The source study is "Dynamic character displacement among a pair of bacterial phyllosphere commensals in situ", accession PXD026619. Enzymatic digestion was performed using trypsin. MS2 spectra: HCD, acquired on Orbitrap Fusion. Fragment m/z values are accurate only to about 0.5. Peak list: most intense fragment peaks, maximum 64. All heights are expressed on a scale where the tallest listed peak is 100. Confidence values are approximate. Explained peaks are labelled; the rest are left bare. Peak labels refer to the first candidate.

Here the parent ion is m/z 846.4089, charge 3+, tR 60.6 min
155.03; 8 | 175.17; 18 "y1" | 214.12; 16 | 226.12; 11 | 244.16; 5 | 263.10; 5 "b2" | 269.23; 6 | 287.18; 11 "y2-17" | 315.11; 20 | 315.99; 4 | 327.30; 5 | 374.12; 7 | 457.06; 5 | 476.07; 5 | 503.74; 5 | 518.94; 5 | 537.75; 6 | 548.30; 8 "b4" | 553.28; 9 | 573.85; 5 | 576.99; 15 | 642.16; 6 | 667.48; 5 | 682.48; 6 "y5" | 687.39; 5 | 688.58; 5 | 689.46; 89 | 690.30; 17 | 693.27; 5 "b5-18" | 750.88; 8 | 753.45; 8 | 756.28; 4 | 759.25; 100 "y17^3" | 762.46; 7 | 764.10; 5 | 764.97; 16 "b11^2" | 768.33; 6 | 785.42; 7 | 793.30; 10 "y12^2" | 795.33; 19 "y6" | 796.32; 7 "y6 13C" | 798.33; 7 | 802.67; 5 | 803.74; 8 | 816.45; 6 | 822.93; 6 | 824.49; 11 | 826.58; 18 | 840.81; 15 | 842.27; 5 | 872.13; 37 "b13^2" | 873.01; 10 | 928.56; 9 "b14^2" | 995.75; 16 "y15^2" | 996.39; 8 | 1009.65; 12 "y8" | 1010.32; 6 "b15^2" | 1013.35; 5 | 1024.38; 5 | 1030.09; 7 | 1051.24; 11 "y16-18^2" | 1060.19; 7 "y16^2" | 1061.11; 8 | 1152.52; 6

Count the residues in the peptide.
The peptide has 19 residues.

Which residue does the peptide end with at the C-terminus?
Arginine, R.

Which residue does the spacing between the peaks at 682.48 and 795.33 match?
Gap 112.85: leucine or isoleucine (L/I), residue mass 113.08.

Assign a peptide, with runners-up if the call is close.
1. FDREYQIYRQEVDLYQSER, 99%

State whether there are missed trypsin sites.
The missed-cleavage count is 2, with no cut after R3 and R9.

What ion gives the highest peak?
m/z 759.25, ion y17^3, the last 17 residues (REYQIYRQEVDLYQSER), charge 3+.

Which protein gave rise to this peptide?
17 kDa surface antigen (N4G62_00855, A0ABU5LKW5, Sphingomonas sanguinis), residues 40 to 58.

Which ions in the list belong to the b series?
b2, b4, b11, b13, b14 and b15.